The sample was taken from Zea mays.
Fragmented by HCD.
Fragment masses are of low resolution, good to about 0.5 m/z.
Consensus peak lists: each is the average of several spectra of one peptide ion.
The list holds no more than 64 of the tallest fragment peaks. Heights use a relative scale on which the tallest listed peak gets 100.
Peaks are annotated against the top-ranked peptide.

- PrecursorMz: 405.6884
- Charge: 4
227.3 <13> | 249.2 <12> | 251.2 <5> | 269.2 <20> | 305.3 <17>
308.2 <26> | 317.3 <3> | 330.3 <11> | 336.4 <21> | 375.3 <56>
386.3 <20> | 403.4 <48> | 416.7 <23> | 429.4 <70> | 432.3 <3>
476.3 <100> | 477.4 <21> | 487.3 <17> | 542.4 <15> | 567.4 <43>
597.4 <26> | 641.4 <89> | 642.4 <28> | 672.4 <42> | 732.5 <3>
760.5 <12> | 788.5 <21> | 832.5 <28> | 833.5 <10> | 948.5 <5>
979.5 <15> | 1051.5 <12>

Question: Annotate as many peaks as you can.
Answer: 672.4 = y6, 832.5 = y7, 416.7 = y7^2, 979.5 = y8, 732.5 = y12^2, 375.3 = b3, 641.4 = b5, 788.5 = b6, 948.5 = b7, 487.3 = b4-NH3, 476.3 = a4, 642.4 = b5 13C, 833.5 = y7 13C

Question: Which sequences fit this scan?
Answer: RAFEHFC[Carbamidomethyl]MHAASR
Certainty: 95%

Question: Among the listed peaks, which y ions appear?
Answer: y6, y7, y8 and y12.